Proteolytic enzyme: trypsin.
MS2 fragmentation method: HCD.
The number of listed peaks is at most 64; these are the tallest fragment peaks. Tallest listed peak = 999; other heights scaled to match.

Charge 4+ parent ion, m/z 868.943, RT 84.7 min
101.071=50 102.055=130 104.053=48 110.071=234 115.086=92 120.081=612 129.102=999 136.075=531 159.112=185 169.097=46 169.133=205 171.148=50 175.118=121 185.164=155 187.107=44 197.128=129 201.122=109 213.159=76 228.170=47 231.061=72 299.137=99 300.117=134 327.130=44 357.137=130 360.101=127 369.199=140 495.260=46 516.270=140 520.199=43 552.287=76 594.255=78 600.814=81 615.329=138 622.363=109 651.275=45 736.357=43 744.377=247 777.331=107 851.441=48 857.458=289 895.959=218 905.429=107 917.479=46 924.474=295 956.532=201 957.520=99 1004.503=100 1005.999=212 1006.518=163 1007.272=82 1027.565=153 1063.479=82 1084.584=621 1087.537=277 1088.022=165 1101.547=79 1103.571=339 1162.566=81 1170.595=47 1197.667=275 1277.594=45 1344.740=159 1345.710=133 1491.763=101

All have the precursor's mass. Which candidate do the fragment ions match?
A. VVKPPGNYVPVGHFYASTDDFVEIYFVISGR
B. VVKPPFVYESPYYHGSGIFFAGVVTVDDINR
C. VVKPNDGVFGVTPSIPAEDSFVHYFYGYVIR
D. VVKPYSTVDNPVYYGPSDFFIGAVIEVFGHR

(D)
Looking at matched b and y ions, we get 3 for A, 1 for B, 3 for C and 19 for D.

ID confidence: very high, 99%
Ion assignments: imm. E = 102.055; imm. H = 110.071; imm. F = 120.081; imm. Y = 136.075; PV-CO internal = 169.133; a2 = 171.148; y1 = 175.118; VI-CO internal = 185.164; PV internal = 197.128; TV internal = 201.122; VI internal = 213.159; VK internal = 228.170; YY-CO internal = 299.137; PSD internal = 300.117; YY internal = 327.130; GPSD internal = 357.137; y3 = 369.199; b9^2 = 495.260; y4 = 516.270; b10^2 = 552.287; PSDFF internal = 594.255; b11^2 = 600.814; y5 = 615.329; y6 = 744.377; y7 = 857.458; y16^2 = 895.959; y17^2 = 924.474; y8 = 956.532; y18^2 = 1005.999; y9 = 1027.565; y10 = 1084.584; y19^2 = 1087.537; b10 = 1103.571; y11 = 1197.667; y12 = 1344.740